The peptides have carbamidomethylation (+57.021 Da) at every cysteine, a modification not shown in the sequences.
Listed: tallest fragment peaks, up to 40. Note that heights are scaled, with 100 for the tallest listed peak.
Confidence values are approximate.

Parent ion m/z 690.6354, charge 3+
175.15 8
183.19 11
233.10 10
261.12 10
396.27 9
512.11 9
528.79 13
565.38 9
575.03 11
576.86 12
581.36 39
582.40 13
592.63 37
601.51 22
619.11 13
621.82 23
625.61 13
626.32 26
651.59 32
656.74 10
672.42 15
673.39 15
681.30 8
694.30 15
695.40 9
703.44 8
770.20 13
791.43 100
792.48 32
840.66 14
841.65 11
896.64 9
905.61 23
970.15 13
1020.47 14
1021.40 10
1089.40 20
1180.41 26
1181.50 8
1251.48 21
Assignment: MEEEDRDDCVPIGSYVR
Estimated probability: 99%
Precursor error: +0.7 ppm; Intensity explained: 48%; Backbone bonds with an ion: 8 of 16; Observed mass: 2068.884 Da; Residues the ladder does not order: E3-D8, G13-V16
Peaks accounted for: 175.15 -> y1 | 581.36 -> y5 | 694.30 -> y6 | 791.43 -> y7 | 905.61 -> y15++ | 970.15 -> y16++ | 261.12 -> b2 | 1020.47 -> b8 | 1180.41 -> b9 | 896.64 -> y15-H2O++ | 233.10 -> a2 | 582.40 -> y5 isotope | 695.40 -> y6 isotope | 792.48 -> y7 isotope | 1021.40 -> b8 isotope | 1181.50 -> b9 isotope

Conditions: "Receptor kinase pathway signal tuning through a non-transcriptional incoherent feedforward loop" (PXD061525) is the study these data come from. The sample under study is from Arabidopsis thaliana. Sample details: treatment: CLE45 peptide; material: roots; dose: 20 nM; time: 3 h treatment; extract: anti-GFP immunoprecipitate, gel lane 15-250 kDa. Cleavage enzyme: trypsin. The peptides were measured on Orbitrap Fusion. MS2 resolution: low (0.5 m/z tolerance).